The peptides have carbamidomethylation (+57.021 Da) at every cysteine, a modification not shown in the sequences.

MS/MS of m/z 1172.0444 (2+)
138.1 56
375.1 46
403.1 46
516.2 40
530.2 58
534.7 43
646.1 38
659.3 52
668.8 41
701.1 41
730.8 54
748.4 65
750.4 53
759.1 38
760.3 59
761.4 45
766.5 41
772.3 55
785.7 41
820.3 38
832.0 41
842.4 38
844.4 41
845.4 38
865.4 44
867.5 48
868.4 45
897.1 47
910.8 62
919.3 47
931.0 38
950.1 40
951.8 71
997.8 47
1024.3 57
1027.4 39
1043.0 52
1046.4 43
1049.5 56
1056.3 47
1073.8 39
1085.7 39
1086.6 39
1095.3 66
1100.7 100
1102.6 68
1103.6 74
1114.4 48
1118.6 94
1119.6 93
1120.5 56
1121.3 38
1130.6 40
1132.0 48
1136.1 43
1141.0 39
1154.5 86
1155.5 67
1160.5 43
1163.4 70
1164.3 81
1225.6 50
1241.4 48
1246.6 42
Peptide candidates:
1. EPGHLEESYAQQTTLEYGYK, 90%
Modifications: none
Chemical formula: C104H151N25O37
Theoretical neutral mass: 2342.0703 Da
Precursor mass error: +1.7 ppm
Protein's organism: Homo sapiens
Order taken from the database: E1-Q11, Q12-T14, Y17-K20
Explained peaks: [(403.1, "b4-H2O"), (516.2, "b5-H2O"), (530.2, "y4"), (659.3, "y5"), (772.3, "y6"), (1102.6, "y9"), (1163.4, "parent-H2O^2"), (1241.4, "b11")]

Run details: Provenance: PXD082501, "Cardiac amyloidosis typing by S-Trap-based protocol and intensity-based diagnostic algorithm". Origin (species): Homo sapiens. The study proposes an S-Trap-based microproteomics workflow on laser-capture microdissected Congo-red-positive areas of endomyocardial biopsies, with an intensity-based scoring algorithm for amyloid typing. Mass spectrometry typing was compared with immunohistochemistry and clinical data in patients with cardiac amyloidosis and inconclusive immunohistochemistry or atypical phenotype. Sample conditions: material: endomyocardial biopsy, amyloid-rich microdissected area; clinical group: cardiac amyloidosis; extract: S-Trap tryptic digest. Proteolysis: trypsin. The measurements used Orbitrap Fusion as the mass spectrometer and HCD for fragmentation. The fragment scans are low resolution (about ±0.5 m/z).